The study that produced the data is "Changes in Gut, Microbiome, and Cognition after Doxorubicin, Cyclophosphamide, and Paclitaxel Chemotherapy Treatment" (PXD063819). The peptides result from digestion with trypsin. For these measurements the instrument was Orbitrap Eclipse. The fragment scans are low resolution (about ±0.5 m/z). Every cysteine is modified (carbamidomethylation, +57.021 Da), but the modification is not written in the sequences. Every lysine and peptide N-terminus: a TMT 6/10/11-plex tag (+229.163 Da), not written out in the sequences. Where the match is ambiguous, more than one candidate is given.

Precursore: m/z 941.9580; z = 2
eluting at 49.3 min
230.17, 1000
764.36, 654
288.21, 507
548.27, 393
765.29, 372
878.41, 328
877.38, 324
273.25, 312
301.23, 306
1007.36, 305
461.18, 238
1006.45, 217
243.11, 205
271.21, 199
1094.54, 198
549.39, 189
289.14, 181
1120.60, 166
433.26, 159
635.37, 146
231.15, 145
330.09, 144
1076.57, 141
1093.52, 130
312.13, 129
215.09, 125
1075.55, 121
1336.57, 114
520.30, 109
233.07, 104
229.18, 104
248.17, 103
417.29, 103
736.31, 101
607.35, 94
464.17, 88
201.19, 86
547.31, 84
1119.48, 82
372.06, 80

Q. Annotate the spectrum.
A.
y2-17: 271.21
a1: 273.25
y2: 288.21
b1: 301.23
y3: 417.29
a2: 433.26
b2: 461.18
a3: 520.30
y4 or b3: 548.27
a4: 607.35
b4: 635.37
a5: 736.31
b5: 764.36
b5 isotope: 765.29
b6 or y7: 877.38
y8 or b7: 1006.45
b8-18: 1075.55
b8: 1093.52
y9: 1119.48

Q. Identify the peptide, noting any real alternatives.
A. ACSSELESLEMELR
Posterior probability: 99%

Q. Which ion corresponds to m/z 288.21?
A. m/z 288.21 is identified as y2, representing the last 2 residues (LR), charge 1+.

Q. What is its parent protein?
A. Gasdermin-D (Gsdmd, Q9D8T2), residues 298 to 311.